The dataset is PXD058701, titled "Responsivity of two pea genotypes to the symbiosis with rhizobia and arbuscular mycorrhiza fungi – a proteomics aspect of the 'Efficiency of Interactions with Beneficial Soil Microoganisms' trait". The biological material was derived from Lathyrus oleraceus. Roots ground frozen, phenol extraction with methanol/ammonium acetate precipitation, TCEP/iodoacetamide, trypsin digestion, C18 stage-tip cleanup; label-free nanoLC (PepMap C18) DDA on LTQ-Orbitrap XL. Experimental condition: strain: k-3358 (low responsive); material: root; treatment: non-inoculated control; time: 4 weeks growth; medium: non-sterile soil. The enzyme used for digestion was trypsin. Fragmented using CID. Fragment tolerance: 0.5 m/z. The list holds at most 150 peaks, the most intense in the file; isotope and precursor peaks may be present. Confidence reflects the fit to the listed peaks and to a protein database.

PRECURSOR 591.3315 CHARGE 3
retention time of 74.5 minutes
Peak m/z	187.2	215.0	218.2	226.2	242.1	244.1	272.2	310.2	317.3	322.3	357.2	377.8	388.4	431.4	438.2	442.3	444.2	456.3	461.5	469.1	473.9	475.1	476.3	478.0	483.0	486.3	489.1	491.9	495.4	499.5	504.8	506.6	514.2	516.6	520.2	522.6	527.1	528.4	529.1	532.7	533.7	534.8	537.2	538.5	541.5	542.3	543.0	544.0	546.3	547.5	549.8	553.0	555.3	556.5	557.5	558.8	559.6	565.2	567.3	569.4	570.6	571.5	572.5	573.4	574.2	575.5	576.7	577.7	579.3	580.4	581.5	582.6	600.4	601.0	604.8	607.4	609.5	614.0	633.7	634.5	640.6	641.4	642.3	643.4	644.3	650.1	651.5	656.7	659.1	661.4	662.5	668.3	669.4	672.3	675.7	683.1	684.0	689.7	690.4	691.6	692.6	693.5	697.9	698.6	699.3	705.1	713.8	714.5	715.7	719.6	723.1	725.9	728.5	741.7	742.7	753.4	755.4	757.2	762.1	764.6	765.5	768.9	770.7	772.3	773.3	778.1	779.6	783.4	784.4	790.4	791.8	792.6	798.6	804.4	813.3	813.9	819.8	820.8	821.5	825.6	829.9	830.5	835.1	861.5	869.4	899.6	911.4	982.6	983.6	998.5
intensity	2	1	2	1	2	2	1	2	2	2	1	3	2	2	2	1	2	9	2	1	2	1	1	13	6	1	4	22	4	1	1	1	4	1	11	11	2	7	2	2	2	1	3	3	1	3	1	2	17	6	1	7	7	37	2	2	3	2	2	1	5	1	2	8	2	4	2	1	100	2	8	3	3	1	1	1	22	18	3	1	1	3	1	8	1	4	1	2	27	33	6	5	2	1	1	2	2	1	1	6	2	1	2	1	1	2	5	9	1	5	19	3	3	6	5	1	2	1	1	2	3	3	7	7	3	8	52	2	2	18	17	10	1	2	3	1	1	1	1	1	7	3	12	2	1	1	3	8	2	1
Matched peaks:
| m/z | ion |
|---|---|
| 218.2 | y2 +AK |
| 317.3 | y3 +V |
| 546.3 | y6 +GTA |
| 661.4 | y7 +D |
| 790.4 | y8 +E |
| 861.5 | y9 +A |
| 495.4 | y10²⁺ +K |
| 609.5 | y12²⁺ +ID |
| 659.1 | y13²⁺ +V |
| 723.1 | y14²⁺ +Q |
| 779.6 | y15²⁺ +L |
| 520.2 | y15³⁺ |
| 555.3 | b5 |
| 783.4 | b7 +ID |
| 982.6 | b9 +KA |
| 491.9 | b9²⁺ |
| 556.5 | b10²⁺ +E |
| 614.0 | b11²⁺ +D |
| 728.5 | b14²⁺ +GTA |
| 643.4 | y7-H2O |
| 310.2 | b3-H2O |
| 765.5 | b7-H2O |
| 456.3 | b4 or b8²⁺ |
| 547.5 | y6 13C |
| 644.3 | y7-H2O 13C |
| 662.5 | y7 13C |
| 983.6 | b9 13C |
Proposed peptide: LTLQVIDKAEDGTAVAK - 99%
Molecular formula: C77H134N20O27; Explained intensity: 43%; Cleavages seen: 11 of 16; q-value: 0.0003; Protein's organism: Pisum sativum; Measured neutral mass: 1770.973 Da; Order not shown by the fragments: L1-T2, I6-D7, G12-A14, A16-K17